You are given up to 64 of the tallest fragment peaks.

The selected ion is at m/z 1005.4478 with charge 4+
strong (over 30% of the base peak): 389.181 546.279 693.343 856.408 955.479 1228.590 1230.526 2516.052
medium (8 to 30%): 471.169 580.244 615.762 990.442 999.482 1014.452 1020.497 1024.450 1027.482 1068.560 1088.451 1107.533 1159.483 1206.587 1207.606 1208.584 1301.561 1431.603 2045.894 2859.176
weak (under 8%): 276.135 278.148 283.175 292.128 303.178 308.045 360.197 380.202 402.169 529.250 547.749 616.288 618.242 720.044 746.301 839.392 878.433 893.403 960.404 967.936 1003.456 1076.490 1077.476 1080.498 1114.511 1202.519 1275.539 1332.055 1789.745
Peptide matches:
* ASAEGREEEEAAAETEEKQPEEDFQC[Carbamidomethyl]IVYFWQGR 90%
Mods: carbamidomethylation on C26; Calculated monoisotopic mass: 4017.7599 Da; Cleavages seen: 15 of 33; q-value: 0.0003; Protein's organism: Rattus norvegicus; Measured neutral mass: 4017.762 Da; Residues the ladder does not order: A1-E10, E14-E17, K18-Q19, P20-D23, Q32-R34
Assignments: 360.197: y3, 546.279: y4, 693.343: y5, 856.408: y6, 955.479: y7, 1068.560: y8, 1228.590: y9, 1088.451: b10, 1159.483: b11, 580.244: b11^2+, 1230.526: b12, 615.762: b12^2+, 1301.561: b13, 1789.745: b17, 2045.894: b19, 2516.052: b23, 1332.055: b24^2+, 529.250: y4-17, 839.392: y6-17, 1014.452: b19-18^2+, 1202.519: a12, 276.135: FQ internal, 471.169: PEED internal, 618.242: PEEDF internal, 746.301: PEEDFQ internal

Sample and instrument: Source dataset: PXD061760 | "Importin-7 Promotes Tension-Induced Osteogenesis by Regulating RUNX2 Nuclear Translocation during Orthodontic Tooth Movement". The specimen is from Rattus norvegicus. The peptides come from proteins digested with trypsin. Measurements were performed with Q Exactive as the instrument. Note that fragments of known charge are reported as if singly charged.